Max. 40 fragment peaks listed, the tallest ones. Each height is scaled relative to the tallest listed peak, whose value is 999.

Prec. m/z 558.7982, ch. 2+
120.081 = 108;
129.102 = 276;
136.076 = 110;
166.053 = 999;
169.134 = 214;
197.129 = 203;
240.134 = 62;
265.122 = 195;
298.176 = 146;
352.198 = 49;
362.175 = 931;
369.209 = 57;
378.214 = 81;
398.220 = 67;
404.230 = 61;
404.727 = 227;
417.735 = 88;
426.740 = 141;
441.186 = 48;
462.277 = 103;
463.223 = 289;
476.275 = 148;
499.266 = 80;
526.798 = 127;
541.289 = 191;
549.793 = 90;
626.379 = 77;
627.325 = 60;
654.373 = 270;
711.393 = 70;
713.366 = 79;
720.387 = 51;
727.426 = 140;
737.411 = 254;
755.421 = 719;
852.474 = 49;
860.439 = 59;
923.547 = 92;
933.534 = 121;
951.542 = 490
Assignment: KQFHLTPVM[+15.9949]
Chance of being right: 99%
Modified residues: oxidation on M9 | Molecular formula: C51H81N13O13S | Precursor error: +1.9 ppm | Intensity explained: 88% | Bonds covered: 7 of 8 | Organism: Homo sapiens | Residues whose order the peaks leave open: K1-Q2
Ion assignments:
y1: 166.053
y2: 265.122
y3: 362.175
y4: 463.223
y6: 713.366
y7: 860.439
b3: 404.230
b4: 541.289
b5: 654.373
b6: 755.421
b6(2+): 378.214
b7: 852.474
b7(2+): 426.740
b8: 951.542
b8(2+): 476.275
y3-CH4SO: 298.176
b2-NH3: 240.134
b6-H2O: 737.411
b6-H2O(2+): 369.209
b7-H2O(2+): 417.735
b8-H2O: 933.534
a5: 626.379
a6: 727.426
a8: 923.547
parent-CH4SO(2+): 526.798
parent-H2O(2+): 549.793
internal PV-CO: 169.134
internal PV: 197.129
internal HLT: 352.198
internal FHL: 398.220
internal FHLT: 499.266
immonium F: 120.081

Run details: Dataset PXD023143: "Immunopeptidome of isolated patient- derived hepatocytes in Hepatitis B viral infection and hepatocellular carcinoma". The biological source of the sample is Homo sapiens. The sample: extract: HLA-I bound peptides (immunoprecipitation). Digestion: none; peptides measured without protease treatment. Precursors were fragmented using HCD; instrument: Orbitrap Fusion Lumos.